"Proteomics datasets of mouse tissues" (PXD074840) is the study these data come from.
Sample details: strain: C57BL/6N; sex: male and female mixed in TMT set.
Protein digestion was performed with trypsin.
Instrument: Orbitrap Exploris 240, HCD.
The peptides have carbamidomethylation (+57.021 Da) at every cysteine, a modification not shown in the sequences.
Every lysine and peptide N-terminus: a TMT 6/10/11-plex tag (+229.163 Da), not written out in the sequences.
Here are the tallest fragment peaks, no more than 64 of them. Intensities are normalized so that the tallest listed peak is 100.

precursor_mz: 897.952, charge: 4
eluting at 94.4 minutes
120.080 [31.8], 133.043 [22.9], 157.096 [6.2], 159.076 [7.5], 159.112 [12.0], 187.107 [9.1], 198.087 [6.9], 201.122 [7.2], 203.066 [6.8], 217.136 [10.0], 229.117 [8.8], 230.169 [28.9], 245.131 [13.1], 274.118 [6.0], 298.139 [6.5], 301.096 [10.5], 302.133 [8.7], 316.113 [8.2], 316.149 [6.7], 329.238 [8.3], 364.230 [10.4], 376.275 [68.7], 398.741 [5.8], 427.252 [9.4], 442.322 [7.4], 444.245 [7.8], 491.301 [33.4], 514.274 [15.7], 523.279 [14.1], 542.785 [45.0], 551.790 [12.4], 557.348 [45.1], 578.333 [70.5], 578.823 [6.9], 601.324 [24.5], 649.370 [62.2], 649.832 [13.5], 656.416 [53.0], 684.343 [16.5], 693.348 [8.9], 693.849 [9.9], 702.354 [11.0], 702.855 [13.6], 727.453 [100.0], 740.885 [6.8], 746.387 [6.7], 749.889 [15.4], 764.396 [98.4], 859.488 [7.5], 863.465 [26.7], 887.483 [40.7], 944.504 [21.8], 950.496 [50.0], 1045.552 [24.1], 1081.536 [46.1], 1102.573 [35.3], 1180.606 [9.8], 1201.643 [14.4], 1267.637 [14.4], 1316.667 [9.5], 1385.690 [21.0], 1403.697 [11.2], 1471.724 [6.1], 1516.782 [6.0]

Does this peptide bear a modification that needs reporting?
No, nothing to report.

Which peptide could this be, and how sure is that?
VLDVACGTGVDSIMLVEEGFSVMSVDASDK
Assignment confidence: 99%
Other candidates: -

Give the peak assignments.
120.080 = imm. F, 133.043 = imm. C(cam), 157.096 = int GV, 159.076 = int GT, 159.112 = int SV-CO, 187.107 = int SV, 201.122 = int SI, 203.066 = int DS, 217.136 = int IM-CO, 229.117 = int LD, 230.169 = whole tag, 245.131 = int IM, 298.139 = int DSI-H2O, 302.133 = int VDS, 316.113 = int EEG, 316.149 = int DSI, 329.238 = b1, 376.275 = y1, 442.322 = b2, 491.301 = y2, 557.348 = b3, 578.333 = y3, 649.370 = y4, 656.416 = b4, 727.453 = b5, 746.387 = y5-H2O, 764.396 = y5, 859.488 = a6, 863.465 = y6, 887.483 = b6, 944.504 = b7, 950.496 = y7, 1045.552 = b8, 1081.536 = y8, 1102.573 = b9, 1180.606 = y9, 1201.643 = b10, 1267.637 = y10, 1316.667 = b11, 1385.690 = b12-H2O, 1403.697 = b12, 1471.724 = y12, 1516.782 = b13

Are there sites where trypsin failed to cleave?
No, none.

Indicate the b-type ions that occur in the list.
b1, b2, b3, b4, b5, b6, b7, b8, b9, b10, b11, b12 and b13.